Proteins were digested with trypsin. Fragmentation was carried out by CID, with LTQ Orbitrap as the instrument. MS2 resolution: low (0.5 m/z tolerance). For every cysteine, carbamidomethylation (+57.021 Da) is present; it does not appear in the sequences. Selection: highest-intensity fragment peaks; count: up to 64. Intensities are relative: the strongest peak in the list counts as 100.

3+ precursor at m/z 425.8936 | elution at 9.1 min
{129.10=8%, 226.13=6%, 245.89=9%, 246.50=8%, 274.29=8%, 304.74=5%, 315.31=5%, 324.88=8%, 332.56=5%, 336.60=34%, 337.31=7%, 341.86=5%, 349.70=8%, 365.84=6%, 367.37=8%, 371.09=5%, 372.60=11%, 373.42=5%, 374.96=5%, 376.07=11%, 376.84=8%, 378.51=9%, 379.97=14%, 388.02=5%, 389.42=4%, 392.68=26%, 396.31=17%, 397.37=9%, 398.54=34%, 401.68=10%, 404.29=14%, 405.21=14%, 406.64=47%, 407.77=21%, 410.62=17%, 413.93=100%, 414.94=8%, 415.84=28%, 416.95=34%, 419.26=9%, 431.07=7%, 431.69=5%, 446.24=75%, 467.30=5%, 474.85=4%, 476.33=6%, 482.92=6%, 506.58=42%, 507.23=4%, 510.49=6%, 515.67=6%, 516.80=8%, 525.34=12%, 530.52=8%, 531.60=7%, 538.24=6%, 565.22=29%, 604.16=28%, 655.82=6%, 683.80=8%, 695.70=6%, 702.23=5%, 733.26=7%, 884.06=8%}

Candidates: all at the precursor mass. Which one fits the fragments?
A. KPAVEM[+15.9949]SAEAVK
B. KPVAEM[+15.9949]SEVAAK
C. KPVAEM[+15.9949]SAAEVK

Best fit: C
b and y ions matched to peaks: 13 for A, 12 for B and 16 for C.

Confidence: 0.99
Ions assigned: [(129.10, "y1-H2O"), (226.13, "b2"), (336.60, "b6(2+)"), (367.37, "y7-H2O(2+)"), (376.07, "y7(2+)"), (379.97, "b7(2+)"), (396.31, "b4"), (406.64, "b8-H2O(2+)"), (415.84, "b8(2+)"), (446.24, "y4"), (476.33, "y9(2+)"), (515.67, "b10(2+)"), (525.34, "b5"), (565.22, "b11(2+) or y11-H2O(2+)"), (604.16, "y6")]